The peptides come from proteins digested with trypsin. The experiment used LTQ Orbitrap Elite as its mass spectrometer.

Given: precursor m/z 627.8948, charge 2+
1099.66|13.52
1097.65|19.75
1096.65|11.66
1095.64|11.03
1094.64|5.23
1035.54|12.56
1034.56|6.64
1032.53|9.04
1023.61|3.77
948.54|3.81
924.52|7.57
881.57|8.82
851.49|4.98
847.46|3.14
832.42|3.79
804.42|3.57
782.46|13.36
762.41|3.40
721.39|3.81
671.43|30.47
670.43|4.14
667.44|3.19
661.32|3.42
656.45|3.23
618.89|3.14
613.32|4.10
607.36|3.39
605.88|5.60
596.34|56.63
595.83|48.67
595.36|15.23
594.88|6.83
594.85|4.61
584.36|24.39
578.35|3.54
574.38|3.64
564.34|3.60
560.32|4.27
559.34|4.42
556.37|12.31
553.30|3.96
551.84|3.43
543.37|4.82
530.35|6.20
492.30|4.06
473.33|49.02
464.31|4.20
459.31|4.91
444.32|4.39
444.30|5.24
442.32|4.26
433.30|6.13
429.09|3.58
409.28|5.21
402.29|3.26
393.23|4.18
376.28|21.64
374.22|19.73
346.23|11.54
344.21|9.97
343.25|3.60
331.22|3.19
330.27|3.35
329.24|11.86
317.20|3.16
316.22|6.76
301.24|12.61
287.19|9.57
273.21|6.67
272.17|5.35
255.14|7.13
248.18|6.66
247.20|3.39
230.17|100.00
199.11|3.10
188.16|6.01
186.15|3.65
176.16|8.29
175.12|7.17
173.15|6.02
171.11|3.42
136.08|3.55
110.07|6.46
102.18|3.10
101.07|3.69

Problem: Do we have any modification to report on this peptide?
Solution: Yes, this peptide carries a TMT 6/10/11-plex tag on the N-terminus and a TMT 6/10/11-plex tag on K8.

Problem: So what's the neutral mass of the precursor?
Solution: The expression (m/z − 1.00728) × 2 evaluates to 1253.775 Da.

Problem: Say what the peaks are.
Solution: 376.28 y1, 473.33 y2, 574.38 y3, 671.43 y4, 881.57 y6, 287.19 b1, 374.22 b2, 584.36 b4, 782.46 b6, 556.37 y3-H2O, 346.23 a2, 618.89 parent-H2O²⁺, 230.17 cleaved tag

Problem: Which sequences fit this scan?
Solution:
1. [+229.1629]-GSPLPTPK[+229.1629] (confidence 99%)